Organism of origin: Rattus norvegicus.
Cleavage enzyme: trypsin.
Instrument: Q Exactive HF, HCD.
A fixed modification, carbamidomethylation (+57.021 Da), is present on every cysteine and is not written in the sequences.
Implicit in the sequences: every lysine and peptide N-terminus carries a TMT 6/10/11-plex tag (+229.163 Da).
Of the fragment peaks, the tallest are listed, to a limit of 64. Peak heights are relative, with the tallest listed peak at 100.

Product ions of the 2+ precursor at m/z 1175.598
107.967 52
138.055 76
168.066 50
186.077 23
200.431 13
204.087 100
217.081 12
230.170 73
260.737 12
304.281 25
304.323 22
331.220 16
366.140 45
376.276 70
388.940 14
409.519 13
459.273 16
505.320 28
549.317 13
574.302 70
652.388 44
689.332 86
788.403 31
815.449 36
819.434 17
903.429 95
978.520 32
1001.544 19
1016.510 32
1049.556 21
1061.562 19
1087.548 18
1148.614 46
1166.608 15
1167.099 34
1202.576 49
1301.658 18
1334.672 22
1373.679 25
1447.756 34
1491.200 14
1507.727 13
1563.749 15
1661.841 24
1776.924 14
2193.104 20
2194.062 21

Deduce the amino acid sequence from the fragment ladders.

The uncharged mass of the precursor at m/z 1175.598 (2+) is 2349.181 Da.

Start at 19.018 (water plus a proton) and follow the y series from the C-terminus:
y1 376.276: +357.258 = K(+229.16)
y2 505.320: +129.044 = E
y3 652.388: +147.068 = F
y4 815.449: +163.061 = Y
y5 978.520: +163.071 = Y
y6 1049.556: +71.036 = A
y7 1148.614: +99.058 = V
y9 1334.672: +186.058 = a gap (could be A + D, or E + G, in either order)
y10 1447.756: +113.084 = L/I
y12 1661.841: +214.085 = a gap (could be D + V, in either order)
Subtracting the last y ion from MH+: 688.35 = a stretch of undetermined residues

b series, reading in from the N-terminus, initial value a proton (1.007):
b1 331.220: +330.213 = T with the terminal +229.16
b2 459.273: +128.053 = Q
b3 574.302: +115.029 = D
b4 689.332: +115.030 = D
b5 788.403: +99.071 = V
b6 903.429: +115.026 = D
b7 1016.510: +113.081 = L/I
b8 1087.548: +71.038 = A
b9 1202.576: +115.028 = D
b10 1301.658: +99.082 = V

Peptide matched to the spectrum: TQDDVDIADVAYYFEK, computed mass 2349.178 Da. Telling L from I takes more than these masses.

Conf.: 99%
Marked peaks: 376.276 y1 | 505.320 y2 | 652.388 y3 | 815.449 y4 | 978.520 y5 | 1049.556 y6 | 1148.614 y7 | 1334.672 y9 | 1447.756 y10 | 1661.841 y12 | 1776.924 y13 | 331.220 b1 | 459.273 b2 | 574.302 b3 | 689.332 b4 | 788.403 b5 | 903.429 b6 | 1016.510 b7 | 1087.548 b8 | 1202.576 b9 | 1301.658 b10 | 1166.608 precursor-H2O^2+ | 1167.099 precursor-NH3^2+ | 230.170 cleaved tag